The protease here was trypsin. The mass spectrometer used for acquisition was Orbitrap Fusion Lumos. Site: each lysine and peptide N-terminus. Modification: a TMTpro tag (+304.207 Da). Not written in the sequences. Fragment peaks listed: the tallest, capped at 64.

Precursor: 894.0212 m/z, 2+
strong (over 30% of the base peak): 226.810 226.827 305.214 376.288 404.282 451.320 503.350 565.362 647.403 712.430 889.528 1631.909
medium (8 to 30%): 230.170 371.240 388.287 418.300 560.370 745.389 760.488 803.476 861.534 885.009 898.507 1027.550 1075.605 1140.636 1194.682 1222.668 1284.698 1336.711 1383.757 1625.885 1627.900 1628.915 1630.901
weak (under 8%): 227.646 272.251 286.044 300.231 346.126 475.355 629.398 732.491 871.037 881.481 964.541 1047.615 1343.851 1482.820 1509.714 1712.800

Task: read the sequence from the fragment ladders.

The 2+ precursor ion, m/z 894.0212, has neutral mass 1786.028 Da.

y series (read from the C-terminus; start 19.018, water plus a proton):
y1 451.320: +432.302 = K(+304.21)
y2 565.362: +114.042 = N
y3 712.430: +147.068 = F
y4 898.507: +186.077 = W
y5 1027.550: +129.043 = E
y6 1140.636: +113.086 = L/I
y8 1284.698: +144.062 = tentatively G + S, order unknown
y9 1383.757: +99.059 = V
Final y -> MH+: 403.28 = V with the terminal +304.21

b ladder (N-terminus first), start = proton (1.007):
b1 404.282: +403.275 = V with the terminal +304.21
b2 503.350: +99.068 = V
b3 560.370: +57.020 = G
b4 647.403: +87.033 = S
b5 760.488: +113.085 = L/I
b6 889.528: +129.040 = E
b7 1075.605: +186.077 = W
b8 1222.668: +147.063 = F
b9 1336.711: +114.043 = N
Gap from the last b ion to MH+ - H2O: 432.31 = K(+304.21)

Sequence matched: VVGSIEWFNK (theoretical mass 1786.027 Da). The ladders do not distinguish L from I.

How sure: firm, 99%
Annotated peaks:
* 305.214 = cleaved tag
* 376.288 = a1
* 404.282 = b1
* 451.320 = y1
* 475.355 = a2
* 503.350 = b2
* 560.370 = b3
* 565.362 = y2
* 629.398 = b4-H2O
* 647.403 = b4
* 712.430 = y3
* 732.491 = a5
* 760.488 = b5
* 861.534 = a6
* 881.481 = y4-NH3
* 885.009 = precursor-H2O^2
* 889.528 = b6
* 898.507 = y4
* 1027.550 = y5
* 1047.615 = a7
* 1075.605 = b7
* 1140.636 = y6
* 1194.682 = a8
* 1222.668 = b8
* 1284.698 = y8
* 1336.711 = b9
* 1383.757 = y9